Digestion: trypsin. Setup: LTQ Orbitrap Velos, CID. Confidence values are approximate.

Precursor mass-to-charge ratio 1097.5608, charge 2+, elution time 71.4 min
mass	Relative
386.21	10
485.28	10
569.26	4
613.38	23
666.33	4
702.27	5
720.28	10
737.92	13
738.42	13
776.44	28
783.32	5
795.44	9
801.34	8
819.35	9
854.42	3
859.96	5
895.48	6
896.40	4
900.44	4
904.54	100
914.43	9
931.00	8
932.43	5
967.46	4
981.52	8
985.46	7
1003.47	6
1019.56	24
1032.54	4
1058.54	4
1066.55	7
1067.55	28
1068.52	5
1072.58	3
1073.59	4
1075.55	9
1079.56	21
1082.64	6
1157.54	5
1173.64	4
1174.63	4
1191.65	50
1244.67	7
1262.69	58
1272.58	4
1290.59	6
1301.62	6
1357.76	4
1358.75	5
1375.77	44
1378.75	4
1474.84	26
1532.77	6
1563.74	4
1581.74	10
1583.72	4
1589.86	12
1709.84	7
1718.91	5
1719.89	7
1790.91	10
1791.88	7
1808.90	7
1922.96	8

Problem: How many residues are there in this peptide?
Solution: 20 residues in total.

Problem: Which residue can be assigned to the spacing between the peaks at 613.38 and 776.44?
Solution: Observed difference: 163.06. Matching residue: tyrosine (Y). Residue mass: 163.06.

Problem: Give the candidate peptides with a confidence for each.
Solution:
1) MTTAAEDVLATADKYKVNPR, probability 0.99

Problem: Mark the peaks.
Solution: 904.54 = y7, 1262.69 = y11, 1191.65 = y10, 1375.77 = y12, 776.44 = y6, 1474.84 = y13, 1019.56 = y8, 613.38 = y5, 738.42 = y13²⁺ isotope, 737.92 = y13²⁺, 1589.86 = y14, 485.28 = y4, 1790.91 = b17-H2O, 720.28 = b7, 386.21 = y3, 1581.74 = b15, 914.43 = b9-H2O, 795.44 = y14²⁺, 819.35 = b8, 981.52 = y18²⁺, 931.00 = y17²⁺, 801.34 = b8-H2O, 1922.96 = b18, 985.46 = b10-H2O, 1709.84 = b16, 1808.90 = b17, 1244.67 = y11-H2O, 1791.88 = b17-NH3, 1290.59 = b13, 895.48 = y16²⁺, 1003.47 = b10, 1718.91 = y15, 859.96 = y15²⁺, 932.43 = b9, 702.27 = b7-H2O, 1157.54 = b12-H2O, 1358.75 = y12-NH3, 1357.76 = y12-H2O, 1173.64 = y10-H2O, 1272.58 = b13-H2O, 1563.74 = b15-H2O, 1174.63 = y10-NH3, 1072.58 = y9-H2O

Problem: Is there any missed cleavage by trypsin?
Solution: Missed after K14 and K16; count 2.

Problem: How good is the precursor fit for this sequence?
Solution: Theory gives m/z 1097.5623; the error is then -1.3 ppm.